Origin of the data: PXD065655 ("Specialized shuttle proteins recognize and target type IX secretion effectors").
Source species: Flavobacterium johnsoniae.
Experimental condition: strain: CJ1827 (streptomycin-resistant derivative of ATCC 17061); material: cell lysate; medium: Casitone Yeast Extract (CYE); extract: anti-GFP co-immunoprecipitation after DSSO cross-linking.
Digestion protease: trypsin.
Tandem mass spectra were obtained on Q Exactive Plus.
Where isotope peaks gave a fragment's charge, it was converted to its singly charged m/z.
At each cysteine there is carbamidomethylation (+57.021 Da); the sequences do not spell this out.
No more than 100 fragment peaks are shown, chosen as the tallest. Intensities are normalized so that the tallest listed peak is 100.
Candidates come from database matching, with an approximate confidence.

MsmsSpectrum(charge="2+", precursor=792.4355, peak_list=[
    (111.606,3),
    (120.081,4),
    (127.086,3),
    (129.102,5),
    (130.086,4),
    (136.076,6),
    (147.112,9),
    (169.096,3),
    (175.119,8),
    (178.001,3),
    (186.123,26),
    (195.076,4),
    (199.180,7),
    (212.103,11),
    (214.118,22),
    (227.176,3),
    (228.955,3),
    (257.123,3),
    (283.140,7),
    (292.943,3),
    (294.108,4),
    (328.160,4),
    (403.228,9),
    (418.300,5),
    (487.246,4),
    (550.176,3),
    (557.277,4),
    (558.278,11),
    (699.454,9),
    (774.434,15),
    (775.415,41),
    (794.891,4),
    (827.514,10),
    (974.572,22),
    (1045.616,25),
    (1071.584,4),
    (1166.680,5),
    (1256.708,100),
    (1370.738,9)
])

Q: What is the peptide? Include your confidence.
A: NVNPNAFQNLALIR (prob. 0.99)

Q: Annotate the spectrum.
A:
120.081	immonium F
175.119	y1
186.123	a2
199.180	int(LI-CO)
212.103	int(NP)
214.118	b2
227.176	int(LI)
283.140	int(PNA)
328.160	b3
699.454	y6
827.514	y7
974.572	y8
1045.616	y9
1256.708	y11
1370.738	y12

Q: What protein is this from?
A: Candidate alpha-L-fucosidase Glycoside hydrolase family 95 (Fjoh_3112, A5FF87), residues 77 to 90.

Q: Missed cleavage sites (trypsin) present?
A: Count: 0.

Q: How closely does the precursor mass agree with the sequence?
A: Calculated m/z: 792.4363; error: -1.0 ppm.

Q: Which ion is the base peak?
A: m/z 1256.708 represents y11, namely the last 11 residues (PNAFQNLALIR), charge 1+.